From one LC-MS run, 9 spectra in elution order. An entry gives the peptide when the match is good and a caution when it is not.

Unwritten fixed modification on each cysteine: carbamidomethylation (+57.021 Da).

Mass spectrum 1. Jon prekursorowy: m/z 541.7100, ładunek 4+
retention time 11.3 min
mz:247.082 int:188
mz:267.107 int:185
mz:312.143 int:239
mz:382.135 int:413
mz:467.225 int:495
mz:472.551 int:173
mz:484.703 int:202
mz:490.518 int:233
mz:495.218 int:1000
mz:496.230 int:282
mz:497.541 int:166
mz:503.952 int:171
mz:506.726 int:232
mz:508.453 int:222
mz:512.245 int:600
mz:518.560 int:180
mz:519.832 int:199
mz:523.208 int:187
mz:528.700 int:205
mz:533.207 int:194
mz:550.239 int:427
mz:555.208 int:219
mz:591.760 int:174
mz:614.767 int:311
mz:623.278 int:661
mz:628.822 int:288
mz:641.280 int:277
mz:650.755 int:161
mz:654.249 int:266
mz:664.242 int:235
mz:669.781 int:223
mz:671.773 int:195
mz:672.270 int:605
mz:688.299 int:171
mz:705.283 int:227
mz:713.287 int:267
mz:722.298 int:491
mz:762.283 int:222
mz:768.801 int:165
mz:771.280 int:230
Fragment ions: 771.28 y12++, 267.11 b2 +HE, 382.14 b3 +D, 495.22 b4 +L, 623.28 b5 +Q, 312.14 b5++, 484.70 b8++ +TDE, 506.73 y8-NH3++, 654.25 y10-H2O++, 671.77 y11-H3PO4++, 722.30 y12-H3PO4++, 762.28 y12-H2O++, 467.23 a4
Peptide candidates: {"HEDLQTDES[Phospho]SM[Oxidation]DDRHPR": 0.45, "HEDLQTDESS[Phospho]M[Oxidation]DDRHPR": 0.40}
Same sequence; the site is what is uncertain.
Source protein: Ran-binding protein 10 (RANBP10, Q6VN20)

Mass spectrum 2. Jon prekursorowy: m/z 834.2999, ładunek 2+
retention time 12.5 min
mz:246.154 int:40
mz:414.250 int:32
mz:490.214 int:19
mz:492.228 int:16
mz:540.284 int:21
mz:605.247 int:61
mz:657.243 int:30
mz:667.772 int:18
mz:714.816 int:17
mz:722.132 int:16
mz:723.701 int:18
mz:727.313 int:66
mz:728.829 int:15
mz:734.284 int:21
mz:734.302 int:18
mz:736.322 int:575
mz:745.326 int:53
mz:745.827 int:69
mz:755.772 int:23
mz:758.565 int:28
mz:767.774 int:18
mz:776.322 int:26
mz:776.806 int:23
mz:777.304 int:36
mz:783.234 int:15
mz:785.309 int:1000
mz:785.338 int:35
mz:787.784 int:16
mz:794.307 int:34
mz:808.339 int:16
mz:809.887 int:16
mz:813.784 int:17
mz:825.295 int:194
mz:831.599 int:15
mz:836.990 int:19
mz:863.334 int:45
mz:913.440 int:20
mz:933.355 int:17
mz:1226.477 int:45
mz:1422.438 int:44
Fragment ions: 246.15 y2 +AR, 490.21 y4 +ED, 605.25 y5 +D, 734.30 y6 +E, 863.33 y7 +E, 414.25 b4, 1422.44 b12, 540.28 b6-H3PO4, 785.31 prec-H3PO4++, 825.30 prec-H2O++
Peptide candidates: {"ASVRGS[Phospho]S[Phospho]EEDEDAR": 0.75, "AS[Phospho]VRGSS[Phospho]EEDEDAR": 0.15}
Same sequence; the site is what is uncertain.
Source protein: LEM domain-containing protein 2 (LEMD2, Q8NC56)

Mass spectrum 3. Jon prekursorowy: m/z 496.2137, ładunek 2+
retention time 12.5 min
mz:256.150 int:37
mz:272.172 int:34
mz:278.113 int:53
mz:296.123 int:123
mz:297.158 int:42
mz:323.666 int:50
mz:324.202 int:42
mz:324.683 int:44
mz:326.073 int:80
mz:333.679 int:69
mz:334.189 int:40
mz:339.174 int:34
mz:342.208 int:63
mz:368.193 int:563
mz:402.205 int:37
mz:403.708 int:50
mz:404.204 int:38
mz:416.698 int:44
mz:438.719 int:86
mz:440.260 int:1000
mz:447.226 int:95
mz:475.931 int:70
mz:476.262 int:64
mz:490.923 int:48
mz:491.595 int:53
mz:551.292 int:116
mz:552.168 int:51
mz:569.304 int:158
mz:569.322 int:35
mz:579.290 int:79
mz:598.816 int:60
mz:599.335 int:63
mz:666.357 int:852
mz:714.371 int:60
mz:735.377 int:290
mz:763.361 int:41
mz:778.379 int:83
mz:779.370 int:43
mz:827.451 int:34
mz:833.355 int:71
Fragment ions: 272.17 y2 +PR, 440.26 y4 +PA, 569.30 y5 +E, 666.36 y6 +P, 333.68 y6++, 833.36 y7 +S[Phospho], 326.07 b3 +SAS[Phospho], 552.17 b5 +PE, 551.29 y5-H2O, 735.38 y7-H3PO4, 368.19 y7-H3PO4++, 403.71 y8-H3PO4++, 447.23 prec-H3PO4++
Peptide candidates: {"SAS[Phospho]PEPAPR": 0.99}
Monoisotopic mass: 990.4172 Da | Backbone bonds with an ion: 5 of 8 | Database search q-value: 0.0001 | Source protein: Rho guanine nucleotide exchange factor 15 (ARHGEF15, O94989)

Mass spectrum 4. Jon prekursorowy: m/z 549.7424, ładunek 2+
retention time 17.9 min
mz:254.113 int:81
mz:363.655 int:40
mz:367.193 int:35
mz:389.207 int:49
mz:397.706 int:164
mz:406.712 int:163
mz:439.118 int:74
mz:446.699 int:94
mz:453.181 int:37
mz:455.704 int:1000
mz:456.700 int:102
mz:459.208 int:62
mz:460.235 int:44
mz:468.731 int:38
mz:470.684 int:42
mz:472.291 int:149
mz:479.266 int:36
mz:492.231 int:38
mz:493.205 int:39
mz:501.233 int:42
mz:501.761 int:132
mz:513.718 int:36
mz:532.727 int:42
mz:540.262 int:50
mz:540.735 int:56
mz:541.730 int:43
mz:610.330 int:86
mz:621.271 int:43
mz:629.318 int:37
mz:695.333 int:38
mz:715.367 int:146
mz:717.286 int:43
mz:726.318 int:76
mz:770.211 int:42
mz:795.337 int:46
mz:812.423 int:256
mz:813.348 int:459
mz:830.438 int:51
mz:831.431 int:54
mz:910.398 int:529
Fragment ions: 472.29 y4, 726.32 y6 +SS[Phospho], 813.35 y7 +S, 910.40 y8 +P, 455.70 y8++, 621.27 y5-H2O, 715.37 y7-H3PO4, 795.34 y7-H2O, 812.42 y8-H3PO4, 406.71 y8-H3PO4++, 446.70 y8-H2O++, 540.74 prec-H2O++
Peptide candidates: {"STPSSS[Phospho]PSLR": 0.80, "STPSS[Phospho]SPSLR": 0.05}
Same sequence; the site is what is uncertain.
Source protein: Protein Aster-A (GRAMD1A, Q96CP6)

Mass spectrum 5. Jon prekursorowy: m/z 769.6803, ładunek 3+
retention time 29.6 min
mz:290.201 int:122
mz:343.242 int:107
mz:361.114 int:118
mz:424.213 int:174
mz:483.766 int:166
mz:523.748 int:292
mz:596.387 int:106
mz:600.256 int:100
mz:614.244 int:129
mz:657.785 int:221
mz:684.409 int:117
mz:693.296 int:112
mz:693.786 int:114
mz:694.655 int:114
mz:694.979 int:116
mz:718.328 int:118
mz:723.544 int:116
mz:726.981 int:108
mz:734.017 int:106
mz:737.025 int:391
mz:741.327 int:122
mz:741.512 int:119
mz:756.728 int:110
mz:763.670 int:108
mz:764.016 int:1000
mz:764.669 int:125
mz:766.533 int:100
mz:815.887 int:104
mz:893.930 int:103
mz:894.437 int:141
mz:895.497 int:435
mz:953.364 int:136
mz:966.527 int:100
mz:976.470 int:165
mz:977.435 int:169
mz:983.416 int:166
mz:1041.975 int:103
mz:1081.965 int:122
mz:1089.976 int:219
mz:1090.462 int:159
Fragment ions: 596.39 y5, 895.50 y8 +PDS, 966.53 y9 +A, 483.77 y9++, 1089.98 y19++, 726.98 y19+++, 953.36 b8, 424.21 b4-H3PO4, 657.79 b12-H3PO4++, 737.03 prec-H3PO4+++, 763.67 prec-H2O+++, 764.02 prec-NH3+++
Peptide candidates: {"KPES[Phospho]PYGNLCDAPDSPRPVK": 0.85}
Monoisotopic mass: 2306.0402 Da | Backbone bonds with an ion: 5 of 19 | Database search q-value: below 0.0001 | Source protein: A-kinase anchor protein 11 (AKAP11, Q9UKA4)

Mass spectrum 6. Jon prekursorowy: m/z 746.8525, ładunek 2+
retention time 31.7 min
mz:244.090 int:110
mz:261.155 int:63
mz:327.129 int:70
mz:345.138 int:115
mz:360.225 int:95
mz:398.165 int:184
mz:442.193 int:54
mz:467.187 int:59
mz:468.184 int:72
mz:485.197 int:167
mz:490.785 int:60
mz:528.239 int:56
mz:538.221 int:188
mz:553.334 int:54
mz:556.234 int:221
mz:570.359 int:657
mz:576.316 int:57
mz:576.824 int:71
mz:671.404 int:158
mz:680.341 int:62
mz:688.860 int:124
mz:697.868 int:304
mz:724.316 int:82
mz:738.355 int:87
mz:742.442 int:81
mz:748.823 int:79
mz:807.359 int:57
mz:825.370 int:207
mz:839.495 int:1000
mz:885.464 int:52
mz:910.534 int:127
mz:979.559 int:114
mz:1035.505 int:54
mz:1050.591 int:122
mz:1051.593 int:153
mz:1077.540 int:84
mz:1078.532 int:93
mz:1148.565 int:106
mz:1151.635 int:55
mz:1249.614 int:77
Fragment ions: 261.16 y2 +NK, 360.23 y3 +V, 570.36 y5 +PL, 671.40 y6 +T, 742.44 y7 +A, 839.50 y8 +P, 910.53 y9 +A, 1077.54 y10 +S[Phospho], 1148.57 y11 +A, 1249.61 y12 +T, 244.09 b2 +DQ, 345.14 b3 +T, 553.33 y5-NH3, 979.56 y10-H3PO4, 1050.59 y11-H3PO4, 1151.64 y12-H3PO4, 576.32 y12-H3PO4++, 680.34 y13-H2O++, 327.13 b3-H2O, 398.17 b4-H2O, 485.20 b5-H3PO4, 556.23 b6-H3PO4, 724.32 b8-H3PO4, 825.37 b9-H3PO4, 1035.51 b11-H3PO4, 697.87 prec-H3PO4++, 1051.59 y11-H3PO4 M+1
Peptide candidates: {"DQTAS[Phospho]APATPLVNK": 0.99}
Monoisotopic mass: 1491.6970 Da | Backbone bonds with an ion: 10 of 13 | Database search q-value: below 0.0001 | Source protein: Cordon-bleu protein-like 1 (COBLL1, Q53SF7)

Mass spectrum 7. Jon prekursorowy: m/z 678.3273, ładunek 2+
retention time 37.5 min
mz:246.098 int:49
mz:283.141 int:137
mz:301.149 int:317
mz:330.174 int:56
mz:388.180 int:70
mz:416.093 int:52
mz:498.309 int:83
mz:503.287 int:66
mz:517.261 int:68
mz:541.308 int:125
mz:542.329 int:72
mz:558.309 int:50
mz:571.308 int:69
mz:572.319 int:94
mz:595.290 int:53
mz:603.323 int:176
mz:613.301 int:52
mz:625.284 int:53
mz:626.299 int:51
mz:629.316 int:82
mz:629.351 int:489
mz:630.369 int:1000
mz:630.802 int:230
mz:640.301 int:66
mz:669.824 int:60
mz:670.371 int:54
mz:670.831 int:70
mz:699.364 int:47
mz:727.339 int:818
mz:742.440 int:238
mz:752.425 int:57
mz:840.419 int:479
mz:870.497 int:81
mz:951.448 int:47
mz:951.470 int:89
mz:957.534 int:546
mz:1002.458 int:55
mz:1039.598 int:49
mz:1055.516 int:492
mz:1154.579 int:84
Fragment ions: 640.30 y6, 727.34 y7 +S, 840.42 y8 +I, 1055.52 y10 +SQ, 1154.58 y11 +V, 301.15 b3 +NSV, 388.18 b4 +S, 629.32 b6 +QI, 330.17 y4-H3PO4, 542.33 y6-H3PO4, 742.44 y8-H3PO4, 870.50 y9-H3PO4, 951.45 y9-NH3, 957.53 y10-H3PO4, 572.32 y12-H3PO4++, 283.14 b3-H2O, 629.35 prec-H3PO4++, 669.82 prec-NH3++
Peptide candidates: {"NSVSQISVLS[Phospho]GGK": 0.99}
Monoisotopic mass: 1354.6494 Da | Backbone bonds with an ion: 6 of 12 | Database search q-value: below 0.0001 | Source protein: Actin-related protein 2/3 complex subunit 1B (ARPC1B, O15143)

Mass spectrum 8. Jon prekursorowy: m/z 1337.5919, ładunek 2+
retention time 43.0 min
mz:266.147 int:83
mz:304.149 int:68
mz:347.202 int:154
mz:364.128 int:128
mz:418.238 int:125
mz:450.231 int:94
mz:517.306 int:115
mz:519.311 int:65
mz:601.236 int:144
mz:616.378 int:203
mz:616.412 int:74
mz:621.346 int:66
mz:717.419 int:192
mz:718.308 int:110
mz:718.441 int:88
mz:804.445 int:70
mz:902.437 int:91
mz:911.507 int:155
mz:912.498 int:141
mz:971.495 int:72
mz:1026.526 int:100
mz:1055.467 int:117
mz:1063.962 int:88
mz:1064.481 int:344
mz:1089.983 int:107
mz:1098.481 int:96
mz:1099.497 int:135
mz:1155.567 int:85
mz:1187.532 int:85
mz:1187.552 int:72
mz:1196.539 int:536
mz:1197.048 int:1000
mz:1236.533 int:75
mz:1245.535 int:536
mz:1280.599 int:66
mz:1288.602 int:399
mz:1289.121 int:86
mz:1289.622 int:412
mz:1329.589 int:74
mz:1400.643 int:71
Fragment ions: 347.20 y3 +TAR, 418.24 y4 +A, 517.31 y5 +V, 616.38 y6 +V, 717.42 y7 +T, 911.51 y9 +GH, 1026.53 y10 +D, 1155.57 y11 +E, 1063.96 y20++, 1245.54 y23++ +PVS[Phospho], 902.44 b9, 1055.47 y20-NH3++, 1098.48 y21-H3PO4++, 1196.54 y23-H3PO4++, 1236.53 y23-H2O++, 804.45 b9-H3PO4, 1288.60 prec-H3PO4++, 1197.05 y23-H3PO4++ M+1
Peptide candidates: {"AIPVS[Phospho]PSAVEEDEDEDGHTVVATAR": 0.85, "AIPVSPS[Phospho]AVEEDEDEDGHTVVATAR": 0.10}
Same sequence; the site is what is uncertain.
Monoisotopic mass: 2673.1807 Da | Backbone bonds with an ion: 11 of 24 | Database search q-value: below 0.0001 | Source protein: Tight junction protein 1 (TJP1, Q07157)

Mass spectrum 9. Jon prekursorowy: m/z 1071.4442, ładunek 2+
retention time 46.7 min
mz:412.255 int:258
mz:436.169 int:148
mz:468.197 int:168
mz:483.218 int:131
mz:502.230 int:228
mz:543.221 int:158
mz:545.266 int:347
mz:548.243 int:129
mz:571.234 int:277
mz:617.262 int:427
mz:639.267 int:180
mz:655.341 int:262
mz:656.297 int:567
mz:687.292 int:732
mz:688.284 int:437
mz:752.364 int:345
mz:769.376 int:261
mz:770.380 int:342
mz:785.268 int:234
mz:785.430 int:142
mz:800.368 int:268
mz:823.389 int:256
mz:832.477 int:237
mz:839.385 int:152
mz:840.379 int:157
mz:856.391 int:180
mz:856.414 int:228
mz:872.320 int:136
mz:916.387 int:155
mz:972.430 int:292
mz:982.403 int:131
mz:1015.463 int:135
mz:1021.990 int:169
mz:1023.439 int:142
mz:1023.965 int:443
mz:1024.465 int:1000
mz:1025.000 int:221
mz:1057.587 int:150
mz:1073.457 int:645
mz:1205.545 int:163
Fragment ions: 785.27 y7, 656.30 b6, 769.38 b7 +I, 856.41 b8 +S, 687.29 y7-H3PO4, 800.37 y8-H3PO4, 972.43 y10-H3PO4, 1073.46 y11-H3PO4, 639.27 b6-NH3, 752.36 b7-NH3, 839.39 b8-NH3
Peptide candidates: {"NLQDGQISDTGDLGEDIAS[Phospho]N": 0.90}
Monoisotopic mass: 2140.8798 Da | Backbone bonds with an ion: 4 of 19 | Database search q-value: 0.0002 | Source protein: Kinesin-like protein KIF21A (KIF21A, Q7Z4S6)

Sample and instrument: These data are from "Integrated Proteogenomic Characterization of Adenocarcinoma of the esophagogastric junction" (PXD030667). The sample originates from Homo sapiens. Tissue ground in liquid nitrogen, Triton X-100 lysis, TCA precipitation, trypsin digestion; IMAC phosphopeptide enrichment for phosphoproteome; nanoElute nanoLC on 25 cm C18 column, timsTOF Pro in PASEF mode. Digestion of the proteins employed trypsin.